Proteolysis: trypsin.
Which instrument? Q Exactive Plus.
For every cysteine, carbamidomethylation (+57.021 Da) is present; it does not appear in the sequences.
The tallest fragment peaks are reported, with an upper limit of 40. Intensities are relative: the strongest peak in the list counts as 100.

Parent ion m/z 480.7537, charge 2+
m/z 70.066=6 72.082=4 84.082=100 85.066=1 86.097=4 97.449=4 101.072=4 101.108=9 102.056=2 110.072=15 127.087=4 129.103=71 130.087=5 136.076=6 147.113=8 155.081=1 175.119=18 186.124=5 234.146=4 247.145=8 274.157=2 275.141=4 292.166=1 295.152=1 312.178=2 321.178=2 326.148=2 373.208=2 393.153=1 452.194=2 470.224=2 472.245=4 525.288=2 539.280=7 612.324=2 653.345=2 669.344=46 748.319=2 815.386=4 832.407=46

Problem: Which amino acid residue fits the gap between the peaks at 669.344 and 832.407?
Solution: The separation is 163.063, consistent with tyrosine (Y) at residue mass 163.063.

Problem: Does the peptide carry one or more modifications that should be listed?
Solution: None.

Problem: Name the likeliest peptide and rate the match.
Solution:
1. KYGSNVHR (confidence 0.99)

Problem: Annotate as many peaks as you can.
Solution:
ion	m/z
K-17 immonium	84.082
y7	832.407
y6	669.344
y1	175.119
H immonium	110.072
a1	101.108
Y immonium	136.076
V immonium	72.082
prec-17(2+)	472.245
y7-17	815.386
b2-17	275.141
y5	612.324
y2	312.178
y4	525.288
b2-18	274.157
b2	292.166
y2-17	295.152

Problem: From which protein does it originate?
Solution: Neurabin-2 (Ppp1r9b, Q6R891), residues 49 to 56.

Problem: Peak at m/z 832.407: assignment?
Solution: For m/z 832.407, the assignment is y7: the last 7 residues (YGSNVHR), charge 1+.

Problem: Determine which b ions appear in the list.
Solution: b2.